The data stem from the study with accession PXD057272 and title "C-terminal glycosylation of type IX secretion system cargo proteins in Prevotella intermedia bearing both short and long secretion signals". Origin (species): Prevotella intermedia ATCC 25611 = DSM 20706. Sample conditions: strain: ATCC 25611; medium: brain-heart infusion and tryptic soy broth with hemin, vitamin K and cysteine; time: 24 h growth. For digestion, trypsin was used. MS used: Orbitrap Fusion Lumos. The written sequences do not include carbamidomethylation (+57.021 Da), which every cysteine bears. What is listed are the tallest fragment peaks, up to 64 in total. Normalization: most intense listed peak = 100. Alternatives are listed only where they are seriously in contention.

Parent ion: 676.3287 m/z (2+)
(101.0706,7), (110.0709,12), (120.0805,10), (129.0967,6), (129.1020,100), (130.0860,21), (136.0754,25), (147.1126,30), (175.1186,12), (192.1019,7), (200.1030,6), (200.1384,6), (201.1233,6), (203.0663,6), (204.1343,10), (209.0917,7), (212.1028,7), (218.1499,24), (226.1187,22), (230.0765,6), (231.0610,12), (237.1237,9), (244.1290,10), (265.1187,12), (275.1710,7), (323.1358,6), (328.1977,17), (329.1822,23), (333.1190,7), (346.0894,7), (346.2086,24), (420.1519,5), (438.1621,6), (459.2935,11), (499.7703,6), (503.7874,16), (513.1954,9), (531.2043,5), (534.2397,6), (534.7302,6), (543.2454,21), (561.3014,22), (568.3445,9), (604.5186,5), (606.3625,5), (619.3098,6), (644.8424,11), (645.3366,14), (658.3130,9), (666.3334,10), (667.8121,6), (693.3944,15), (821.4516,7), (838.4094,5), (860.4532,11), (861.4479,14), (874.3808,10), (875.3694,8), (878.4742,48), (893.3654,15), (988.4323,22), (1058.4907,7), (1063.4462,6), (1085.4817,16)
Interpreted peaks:
- y(1), 147.1126
- y(2), 218.1499
- y(3), 346.2086
- y(4), 459.2935
- y(5), 606.3625
- y(6), 693.3944
- y(7), 821.4516
- y(8), 878.4742
- y(9)++, 503.7874
- y(10)++, 561.3014
- b(2), 231.0610
- b(3), 346.0894
- b(5), 531.2043
- b(8), 893.3654
- y(1)-H2O, 129.1020
- y(1)-NH3, 130.0860
- y(2)-H2O, 200.1384
- y(2)-NH3, 201.1233
- y(3)-H2O, 328.1977
- y(3)-NH3, 329.1822
- y(8)-NH3, 861.4479
- b(5)-H2O, 513.1954
- b(9)-H2O, 988.4323
- a(2), 203.0663
- precursor-NH3++, 667.8121
- internal QA, 200.1030
- internal DK, 244.1290
- imm. Q, 101.0706
- imm. F, 120.0805
Match: DDDKGQSFIQAK
ID confidence: 99%
Chemical formula: C57H90N16O22 | Precursor error: +1.0 ppm | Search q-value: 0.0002 | Peptide ends: one end was not made by the enzyme | Residues whose order the peaks leave open: none